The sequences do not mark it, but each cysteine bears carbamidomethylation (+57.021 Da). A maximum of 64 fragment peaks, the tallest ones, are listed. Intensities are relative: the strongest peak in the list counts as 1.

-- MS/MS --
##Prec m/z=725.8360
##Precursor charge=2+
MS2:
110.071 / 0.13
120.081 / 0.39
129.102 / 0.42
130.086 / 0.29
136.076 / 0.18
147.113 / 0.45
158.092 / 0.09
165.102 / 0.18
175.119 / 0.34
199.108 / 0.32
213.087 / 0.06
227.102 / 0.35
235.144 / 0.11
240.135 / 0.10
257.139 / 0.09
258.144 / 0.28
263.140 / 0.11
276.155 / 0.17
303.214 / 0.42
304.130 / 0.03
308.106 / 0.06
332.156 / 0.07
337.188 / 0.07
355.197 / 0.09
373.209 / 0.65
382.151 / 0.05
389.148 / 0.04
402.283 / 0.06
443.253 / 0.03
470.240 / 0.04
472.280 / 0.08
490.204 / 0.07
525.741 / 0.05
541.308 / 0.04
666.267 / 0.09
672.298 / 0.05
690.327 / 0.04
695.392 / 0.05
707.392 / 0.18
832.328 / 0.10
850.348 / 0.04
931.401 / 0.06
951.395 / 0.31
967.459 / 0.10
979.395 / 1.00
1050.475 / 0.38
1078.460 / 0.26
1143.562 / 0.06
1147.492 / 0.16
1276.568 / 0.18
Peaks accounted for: Imm-F (120.08); y1-H2O (129.10); y1-NH3 (130.09); y1 (147.11); internal PE-CO (199.11); internal PE (227.10); y2-H2O (258.14); y2 (276.16); b2 (308.11); y3-H2O (355.20); y3 (373.21); y4 (472.28); b8^2+ (490.20); b5 (666.27); b7 (850.35); a8 (951.40); b8 (979.40); b9 (1078.46); y10 (1143.56)
Sequence: FCSDRPSEVPEK
Confidence: confident, 99%
PTMs: only the fixed ones; Formula: C61H95N17O22S; Bonds covered: 7 of 11; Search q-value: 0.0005; From protein: Acyl-coenzyme A diphosphatase NUDT19 (Nudt19, P11930); Protein's organism: Mus musculus

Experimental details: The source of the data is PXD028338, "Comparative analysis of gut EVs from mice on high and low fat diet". The sample was prepared from Mus musculus. Experimental condition: material: small intestine-derived extracellular vesicles; treatment: high-fat diet; extract: ultracentrifugation and sucrose cushion EV pellet. Protease: trypsin. Which instrument? Q Exactive HF.